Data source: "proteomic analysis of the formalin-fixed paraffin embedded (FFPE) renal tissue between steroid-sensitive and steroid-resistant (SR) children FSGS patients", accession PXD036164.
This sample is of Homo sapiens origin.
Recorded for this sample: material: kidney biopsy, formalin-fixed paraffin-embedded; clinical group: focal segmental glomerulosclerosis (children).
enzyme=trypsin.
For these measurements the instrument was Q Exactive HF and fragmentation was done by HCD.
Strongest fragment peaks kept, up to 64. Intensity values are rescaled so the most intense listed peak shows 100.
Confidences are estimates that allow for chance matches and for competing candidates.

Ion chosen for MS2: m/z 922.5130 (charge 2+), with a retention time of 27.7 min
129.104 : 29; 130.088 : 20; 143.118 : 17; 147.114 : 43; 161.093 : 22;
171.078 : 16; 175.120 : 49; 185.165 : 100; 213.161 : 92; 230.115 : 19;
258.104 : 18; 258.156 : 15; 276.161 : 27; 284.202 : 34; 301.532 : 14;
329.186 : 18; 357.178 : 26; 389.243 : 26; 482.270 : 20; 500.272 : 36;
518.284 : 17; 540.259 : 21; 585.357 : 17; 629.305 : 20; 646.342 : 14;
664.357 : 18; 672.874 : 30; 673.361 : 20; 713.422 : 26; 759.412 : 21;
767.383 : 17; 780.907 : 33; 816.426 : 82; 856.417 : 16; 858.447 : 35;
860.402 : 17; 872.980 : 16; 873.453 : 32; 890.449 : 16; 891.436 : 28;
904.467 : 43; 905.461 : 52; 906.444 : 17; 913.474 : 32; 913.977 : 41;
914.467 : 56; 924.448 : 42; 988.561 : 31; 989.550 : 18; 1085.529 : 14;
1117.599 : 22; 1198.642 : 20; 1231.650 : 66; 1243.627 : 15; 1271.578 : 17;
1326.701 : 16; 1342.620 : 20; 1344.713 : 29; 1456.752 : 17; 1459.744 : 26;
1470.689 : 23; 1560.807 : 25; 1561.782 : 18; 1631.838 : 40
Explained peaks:
- 130.088: y1-NH3
- 147.114: y1
- 185.165: a2
- 213.161: b2
- 284.202: b3
- 357.178: internal INE
- 389.243: y3
- 482.270: b5-H2O
- 500.272: b5
- 518.284: y4
- 629.305: y5-NH3
- 646.342: y5
- 664.357: y11-NH3++
- 672.874: y11++
- 759.412: y6
- 780.907: y13++
- 816.426: y14++
- 872.980: y15++
- 913.977: precursor-NH3++
- 988.561: y8
- 1117.599: y9
- 1231.650: y10
- 1326.701: b12
- 1344.713: y11
- 1459.744: y12
- 1560.807: y13
- 1631.838: y14
Call: VIATDINESK(me)LQELEK (0.85)
Elemental formula: C80H138N20O29; Explained intensity: 51%; Cleavages seen: 13 of 15; Taxon: Homo sapiens; Neutral mass: 1843.011 Da; Order taken from the database: S9-K10, L14-E15